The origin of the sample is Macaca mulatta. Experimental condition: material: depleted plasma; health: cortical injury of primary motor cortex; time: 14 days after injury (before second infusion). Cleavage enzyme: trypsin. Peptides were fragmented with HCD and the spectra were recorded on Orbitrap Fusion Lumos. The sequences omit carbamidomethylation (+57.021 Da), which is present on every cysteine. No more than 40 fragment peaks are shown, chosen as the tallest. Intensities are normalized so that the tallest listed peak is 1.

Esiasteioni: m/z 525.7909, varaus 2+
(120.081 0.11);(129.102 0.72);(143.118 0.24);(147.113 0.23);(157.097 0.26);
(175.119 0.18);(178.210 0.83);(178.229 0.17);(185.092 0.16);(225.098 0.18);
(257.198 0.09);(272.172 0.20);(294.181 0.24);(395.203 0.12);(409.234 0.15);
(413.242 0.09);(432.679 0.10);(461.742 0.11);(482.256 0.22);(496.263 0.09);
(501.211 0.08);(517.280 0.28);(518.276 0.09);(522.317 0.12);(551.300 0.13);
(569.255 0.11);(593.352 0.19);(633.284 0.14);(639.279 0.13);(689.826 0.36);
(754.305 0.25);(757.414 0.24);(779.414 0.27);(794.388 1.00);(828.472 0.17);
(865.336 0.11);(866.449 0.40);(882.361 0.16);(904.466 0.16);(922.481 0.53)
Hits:
#1 KKGADAWFK - secure, 98%
Chemical formula: C50H75N13O12; Bond coverage: 5 of 8; From protein: Protein S100 (S100A8, F6QJD8); Position in protein: 48-56; Species: Macaca mulatta; Precursor neutral mass: 1049.567 Da
Peak annotations: y7 at 794.388; y1-H2O at 129.102; y8 at 922.481; parent-NH3²⁺ at 517.280; y2 at 294.181; y1 at 147.113; b8 at 904.466; y4 at 551.300; y8²⁺ at 461.742; Imm-F at 120.081; b2 at 257.198
Likely interfering peptide: SPSGEALHPR (2+, m/z 525.77): y1 at 175.119; b2 at 185.092; y2 at 272.172; y3 at 409.234; y4 at 522.317; y5 at 593.352; y7 at 779.414; y8 at 866.449